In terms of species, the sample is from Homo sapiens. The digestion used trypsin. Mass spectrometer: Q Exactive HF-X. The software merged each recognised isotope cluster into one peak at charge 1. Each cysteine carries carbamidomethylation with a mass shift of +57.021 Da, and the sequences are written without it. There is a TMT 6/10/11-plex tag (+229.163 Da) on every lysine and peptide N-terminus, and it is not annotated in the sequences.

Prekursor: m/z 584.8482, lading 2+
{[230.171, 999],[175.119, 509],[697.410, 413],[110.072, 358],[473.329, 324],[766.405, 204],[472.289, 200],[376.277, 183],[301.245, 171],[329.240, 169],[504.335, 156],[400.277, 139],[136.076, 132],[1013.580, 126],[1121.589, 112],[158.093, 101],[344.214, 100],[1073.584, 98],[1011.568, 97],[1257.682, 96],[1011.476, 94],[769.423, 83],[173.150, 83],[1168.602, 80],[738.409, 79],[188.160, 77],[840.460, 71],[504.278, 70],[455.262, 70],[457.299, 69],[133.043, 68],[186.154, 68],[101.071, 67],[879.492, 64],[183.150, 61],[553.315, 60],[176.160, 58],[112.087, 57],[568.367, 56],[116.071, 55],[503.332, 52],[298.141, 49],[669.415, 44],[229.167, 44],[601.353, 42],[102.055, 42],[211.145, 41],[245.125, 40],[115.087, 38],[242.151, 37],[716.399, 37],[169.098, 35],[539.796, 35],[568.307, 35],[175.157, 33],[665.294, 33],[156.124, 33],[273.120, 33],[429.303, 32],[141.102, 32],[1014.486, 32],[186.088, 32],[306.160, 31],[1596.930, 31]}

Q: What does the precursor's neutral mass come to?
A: (m/z − 1.00728) × 2 = 1167.682 Da.

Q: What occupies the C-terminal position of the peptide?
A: Arginine, R.

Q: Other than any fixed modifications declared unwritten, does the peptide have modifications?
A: No.

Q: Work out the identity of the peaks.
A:
175.119: y(1)
472.289: y(4)
769.423: y(7)
840.460: y(8)
329.240: b(1)
400.277: b(2)
568.367: b(4)
697.410: b(5)
158.093: y(1)-NH3
245.125: y(2)-NH3
455.262: y(4)-NH3
301.245: a(1)
669.415: a(5)
298.141: internal-PAE
102.055: E immonium
112.087: R-NH3 immonium
230.171: intact tag

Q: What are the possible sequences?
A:
- VAPAEPLSR (confidence 0.99)

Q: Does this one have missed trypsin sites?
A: It has none.

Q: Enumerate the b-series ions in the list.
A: b1, b2, b4 and b5.

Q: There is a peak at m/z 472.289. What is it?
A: Ion y(4) is the peak at m/z 472.289: the last 4 residues (PLSR), charge 1+.

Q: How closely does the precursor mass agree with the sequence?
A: Against the calculated m/z of 584.8480, the error is +0.3 ppm.